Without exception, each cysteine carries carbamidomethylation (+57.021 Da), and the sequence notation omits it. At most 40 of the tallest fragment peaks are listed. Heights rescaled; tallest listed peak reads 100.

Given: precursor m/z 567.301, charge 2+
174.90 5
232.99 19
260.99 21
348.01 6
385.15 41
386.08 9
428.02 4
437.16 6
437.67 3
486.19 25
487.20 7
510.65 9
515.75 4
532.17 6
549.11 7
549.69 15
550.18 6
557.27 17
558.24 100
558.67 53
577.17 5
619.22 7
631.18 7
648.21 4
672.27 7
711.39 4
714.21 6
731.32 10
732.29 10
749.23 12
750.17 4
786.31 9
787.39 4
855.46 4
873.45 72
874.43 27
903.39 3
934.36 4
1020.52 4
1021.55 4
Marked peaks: 174.90 y1, 232.99 a2, 260.99 b2, 348.01 b3, 385.15 y3, 386.08 y3 iso1, 437.16 y8++, 486.19 y4, 487.20 y4 iso1, 510.65 y9++, 549.11 a5, 557.27 y5, 558.24 parent-H2O++, 577.17 b5, 631.18 b6-NH3, 648.21 b6, 672.27 y6, 731.32 b7-H2O, 749.23 b7, 750.17 b7 iso1, 786.31 y7, 787.39 y7 iso1, 855.46 y8-H2O, 873.45 y8, 874.43 y8 iso1, 1020.52 y9
Putative peptide: LFSNDATPIR
P(correct): 0.99
PTMs: none | Molecular formula: C50H80N14O16 | Calculated monoisotopic mass: 1132.5877 Da | Explained intensity: 78% | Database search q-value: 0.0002 | Neutral mass: 1132.587 Da | Order not fixed by the main ion series: P8-I9

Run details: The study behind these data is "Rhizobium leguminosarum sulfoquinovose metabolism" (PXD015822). Sample: Rhizobium cf. leguminosarum. Sample conditions: material: whole cell lysate; treatment: sulfoquinovose. For digestion, trypsin was used. Fragmentation was carried out by CID, with LTQ Orbitrap Elite as the instrument. The fragment scans are low resolution (about ±0.5 m/z).